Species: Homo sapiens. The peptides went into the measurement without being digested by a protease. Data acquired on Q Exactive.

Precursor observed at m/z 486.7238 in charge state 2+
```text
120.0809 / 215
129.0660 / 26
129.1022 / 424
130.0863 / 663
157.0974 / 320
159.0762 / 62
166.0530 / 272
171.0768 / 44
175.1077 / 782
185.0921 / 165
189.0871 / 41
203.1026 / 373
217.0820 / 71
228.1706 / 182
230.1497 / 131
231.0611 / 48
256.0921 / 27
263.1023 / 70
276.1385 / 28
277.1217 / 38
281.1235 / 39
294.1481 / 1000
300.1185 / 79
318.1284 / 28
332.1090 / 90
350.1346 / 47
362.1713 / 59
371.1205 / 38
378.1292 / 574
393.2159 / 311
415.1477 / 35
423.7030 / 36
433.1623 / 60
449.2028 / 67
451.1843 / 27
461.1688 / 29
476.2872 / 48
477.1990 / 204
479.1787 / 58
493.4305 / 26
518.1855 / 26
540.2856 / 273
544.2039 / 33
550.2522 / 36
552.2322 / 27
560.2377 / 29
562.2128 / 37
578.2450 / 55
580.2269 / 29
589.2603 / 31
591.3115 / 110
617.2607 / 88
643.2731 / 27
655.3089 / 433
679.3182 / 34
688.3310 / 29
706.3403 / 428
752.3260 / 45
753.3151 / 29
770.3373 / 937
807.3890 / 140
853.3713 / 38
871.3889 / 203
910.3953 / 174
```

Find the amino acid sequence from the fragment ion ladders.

With m/z 486.7238 and charge 2+, the precursor has a neutral mass of 971.433 Da.

Starting from water plus a proton (19.018), the y series reads from the C-terminus:
y1 166.0530: +147.0352 = M(+15.99)
y2 294.1481: +128.0951 = K
y3 393.2159: +99.0678 = V
y4 540.2856: +147.0697 = F
y5 655.3089: +115.0233 = D
y6 770.3373: +115.0284 = D
y7 871.3889: +101.0516 = T
Remainder from the last y ion to MH+: 101.05 = T

Reading from the N-terminal end, the b series starts at a proton (1.007):
b2 203.1026: +202.0953 = a gap that fits A + M, or C + V, or T + T (order open)
b3 318.1284: +115.0258 = D
b5 580.2269: +262.0985 = a gap that fits D + F, or M + M (order open)
b7 807.3890: +227.1621 = a gap that fits K + V (order open)
Last b ion to MH+ minus water: 147.04 = M(+15.99)

The match is TTDDFVKM(ox) (calculated mass 971.427 Da).

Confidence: confident, 99%
Labelled peaks: 120.0809 [immonium F], 166.0530 [y1+], 175.1077 [a2+], 185.0921 [b2-H2O+], 189.0871 [internal-TD-CO], 203.1026 [b2+], 217.0820 [internal-TD], 228.1706 [internal-VK], 230.1497 [y2-CH4SO+], 231.0611 [internal-DD], 263.1023 [internal-DF], 276.1385 [y2-H2O+], 277.1217 [y2-NH3+], 294.1481 [y2+], 300.1185 [b3-H2O+], 318.1284 [b3+], 332.1090 [internal-TDD], 362.1713 [internal-DFV], 378.1292 [internal-DDF], 393.2159 [y3+], 415.1477 [b4-H2O+], 476.2872 [y4-CH4SO+], 477.1990 [internal-DDFV], 479.1787 [internal-TDDF], 540.2856 [y4+], 552.2322 [a5+], 562.2128 [b5-H2O+], 580.2269 [b5+], 591.3115 [y5-CH4SO+], 655.3089 [y5+], 706.3403 [y6-CH4SO+], 752.3260 [y6-H2O+], 753.3151 [y6-NH3+], 770.3373 [y6+], 807.3890 [b7+], 853.3713 [y7-H2O+], 871.3889 [y7+]